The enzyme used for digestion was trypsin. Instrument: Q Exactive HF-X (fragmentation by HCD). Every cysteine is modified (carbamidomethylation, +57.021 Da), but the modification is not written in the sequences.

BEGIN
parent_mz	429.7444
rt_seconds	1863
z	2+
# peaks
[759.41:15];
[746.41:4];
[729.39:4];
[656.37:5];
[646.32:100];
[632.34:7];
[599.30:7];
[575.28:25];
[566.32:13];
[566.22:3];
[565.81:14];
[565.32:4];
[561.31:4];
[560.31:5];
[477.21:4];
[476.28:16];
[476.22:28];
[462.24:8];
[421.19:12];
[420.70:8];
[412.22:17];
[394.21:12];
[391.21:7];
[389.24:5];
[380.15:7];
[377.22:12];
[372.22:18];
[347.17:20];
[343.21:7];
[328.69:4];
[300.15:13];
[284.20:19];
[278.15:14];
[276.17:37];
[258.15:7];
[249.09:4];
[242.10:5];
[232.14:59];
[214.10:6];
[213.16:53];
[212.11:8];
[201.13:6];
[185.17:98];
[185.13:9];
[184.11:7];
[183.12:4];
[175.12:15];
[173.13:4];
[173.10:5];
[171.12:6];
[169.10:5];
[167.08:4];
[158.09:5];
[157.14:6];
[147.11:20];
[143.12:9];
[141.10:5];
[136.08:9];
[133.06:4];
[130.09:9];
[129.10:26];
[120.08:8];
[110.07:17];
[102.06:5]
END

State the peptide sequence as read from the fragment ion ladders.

From precursor m/z 429.7444 and charge 2+, the neutral mass comes to 857.474 Da.

Series: y; read from: C-terminus; start: water plus a proton (19.018):
y1 175.12: +156.10 = R
y2 232.14: +57.02 = G
y3 347.17: +115.03 = maybe D
y4 476.22: +129.05 = E
y6 646.32: +170.10 = a gap consistent with A + V, or G + L/I
y7 759.41: +113.09 = L/I
Gap from the last y ion to MH+: 99.07 = V

Series: b; read from: N-terminus; start: a proton (1.007):
b2 213.16: +212.15 = a gap consistent with L/I + V
b3 284.20: +71.04 = A

b 284.20 plus y 476.22 differs from the neutral mass plus two protons by 99.07 = V

These steps get as far as VLAVE[115.03 Da]GR, leaving the gaps open. Each L may be isoleucine.

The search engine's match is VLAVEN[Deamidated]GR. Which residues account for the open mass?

Gap 115.03 -> N[Deamidated] (115.027)
Whole peptide: calculated 857.461 Da, measured 857.474.

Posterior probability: 0.99
Assignments: 102.06 (immonium E); 143.12 (int. AV-CO); 157.14 (int. LA-CO); 158.09 (y1-NH3+); 171.12 (int. AV); 175.12 (y1+); 185.13 (int. LA); 185.17 (a2+); 213.16 (b2+); 232.14 (y2+); 284.20 (b3+); 347.17 (y3+); 476.22 (y4+); 646.32 (y6+); 759.41 (y7+)